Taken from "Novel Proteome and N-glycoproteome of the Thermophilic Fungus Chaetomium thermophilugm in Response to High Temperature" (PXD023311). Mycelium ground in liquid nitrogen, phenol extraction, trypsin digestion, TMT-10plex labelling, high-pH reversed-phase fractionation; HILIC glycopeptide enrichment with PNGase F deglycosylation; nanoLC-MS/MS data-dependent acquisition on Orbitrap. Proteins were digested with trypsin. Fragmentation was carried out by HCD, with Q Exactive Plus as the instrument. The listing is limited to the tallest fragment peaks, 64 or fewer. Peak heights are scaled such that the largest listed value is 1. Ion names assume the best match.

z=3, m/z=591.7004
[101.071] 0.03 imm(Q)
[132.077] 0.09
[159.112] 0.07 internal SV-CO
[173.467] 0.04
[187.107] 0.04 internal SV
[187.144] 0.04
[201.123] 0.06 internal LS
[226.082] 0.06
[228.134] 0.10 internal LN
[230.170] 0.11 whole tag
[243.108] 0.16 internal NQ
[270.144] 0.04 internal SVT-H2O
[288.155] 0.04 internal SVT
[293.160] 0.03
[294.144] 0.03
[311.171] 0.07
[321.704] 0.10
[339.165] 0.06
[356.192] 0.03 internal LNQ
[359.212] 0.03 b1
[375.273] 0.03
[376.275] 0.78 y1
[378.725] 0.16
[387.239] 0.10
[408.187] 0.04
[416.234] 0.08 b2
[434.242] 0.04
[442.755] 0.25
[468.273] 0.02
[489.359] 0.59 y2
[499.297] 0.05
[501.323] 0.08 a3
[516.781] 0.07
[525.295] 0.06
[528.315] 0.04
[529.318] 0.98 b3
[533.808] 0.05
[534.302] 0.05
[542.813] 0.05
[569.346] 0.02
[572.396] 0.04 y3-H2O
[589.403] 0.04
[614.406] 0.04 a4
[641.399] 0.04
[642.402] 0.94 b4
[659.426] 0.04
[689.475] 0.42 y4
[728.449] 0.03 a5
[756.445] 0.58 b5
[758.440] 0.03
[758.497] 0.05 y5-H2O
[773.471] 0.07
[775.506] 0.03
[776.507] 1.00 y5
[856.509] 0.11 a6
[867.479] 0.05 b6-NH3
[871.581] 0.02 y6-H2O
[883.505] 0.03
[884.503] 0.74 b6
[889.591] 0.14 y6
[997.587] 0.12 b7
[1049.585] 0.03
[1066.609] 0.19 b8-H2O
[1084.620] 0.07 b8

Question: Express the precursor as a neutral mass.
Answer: 1772.079 Da. Working: subtract the proton mass 1.00728 from the m/z, then multiply by 3.

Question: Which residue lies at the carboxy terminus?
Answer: Lysine, symbol K.

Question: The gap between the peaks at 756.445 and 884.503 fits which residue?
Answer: The separation is 128.058, consistent with glutamine (Q) at residue mass 128.059.

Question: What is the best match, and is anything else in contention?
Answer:
1) (+229.16)-EGLLNQLSVTLK(+229.16) - very strong

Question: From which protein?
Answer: DUF2433 domain-containing protein (CTHT_0043510, G0S8V0, Chaetomium thermophilum), residues 356 to 367.

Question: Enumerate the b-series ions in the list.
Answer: b1, b2, b3, b4, b5, b6, b7 and b8.